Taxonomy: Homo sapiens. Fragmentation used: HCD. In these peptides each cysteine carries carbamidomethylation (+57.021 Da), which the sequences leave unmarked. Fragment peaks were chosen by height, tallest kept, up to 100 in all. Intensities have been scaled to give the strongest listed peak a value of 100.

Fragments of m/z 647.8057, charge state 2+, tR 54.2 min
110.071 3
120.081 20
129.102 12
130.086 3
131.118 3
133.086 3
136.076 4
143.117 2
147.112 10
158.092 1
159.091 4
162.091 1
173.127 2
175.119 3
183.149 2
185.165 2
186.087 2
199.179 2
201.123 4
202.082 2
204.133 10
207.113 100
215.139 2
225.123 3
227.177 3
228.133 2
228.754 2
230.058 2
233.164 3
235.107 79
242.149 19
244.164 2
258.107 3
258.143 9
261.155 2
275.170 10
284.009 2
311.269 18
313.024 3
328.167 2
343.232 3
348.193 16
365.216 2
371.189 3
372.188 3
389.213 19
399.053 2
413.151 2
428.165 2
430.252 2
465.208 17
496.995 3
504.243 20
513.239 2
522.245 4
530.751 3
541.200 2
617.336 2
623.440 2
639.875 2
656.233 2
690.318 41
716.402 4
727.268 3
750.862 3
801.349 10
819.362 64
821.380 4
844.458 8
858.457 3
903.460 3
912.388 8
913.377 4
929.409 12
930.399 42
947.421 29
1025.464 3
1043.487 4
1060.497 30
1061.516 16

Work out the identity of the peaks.
147.112 [y1+ +K]; 204.133 [y2+ +G]; 275.170 [y3+ +A]; 389.213 [y4+ +N]; 504.243 [y5+ +D]; 690.318 [y6+ +W]; 819.362 [y7+ +E]; 947.421 [y8+ +Q]; 1060.497 [y9+ +L]; 530.751 [y9++]; 235.107 [b2+ +SF]; 348.193 [b3+ +L]; 129.102 [y1-H2O+]; 130.086 [y1-NH3+]; 258.143 [y3-NH3+]; 372.188 [y4-NH3+]; 801.349 [y7-H2O+]; 929.409 [y8-H2O+]; 930.399 [y8-NH3+]; 465.208 [y8-H2O++]; 1043.487 [y9-NH3+]; 522.245 [y9-NH3++]; 207.113 [a2+]; 158.092 [internal-NA-CO]; 186.087 [internal-NA]; 242.149 [internal-LQ]; 258.107 [internal-QE]; 371.189 [internal-LQE]; 120.081 [F immonium]; 159.091 [W immonium]

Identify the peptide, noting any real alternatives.
SFLQEWDNAGK
Assignment confidence: high, 99%

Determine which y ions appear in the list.
y1, y2, y3, y4, y5, y6, y7, y8 and y9.

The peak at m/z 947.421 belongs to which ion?
Peak m/z 947.421 -> y8+: the last 8 residues (QEWDNAGK), charge 1+.

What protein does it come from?
Armadillo-like helical domain containing protein 1 (ARMH1, Q6PIY5), residues 15 to 25.

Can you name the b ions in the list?
b2 and b3.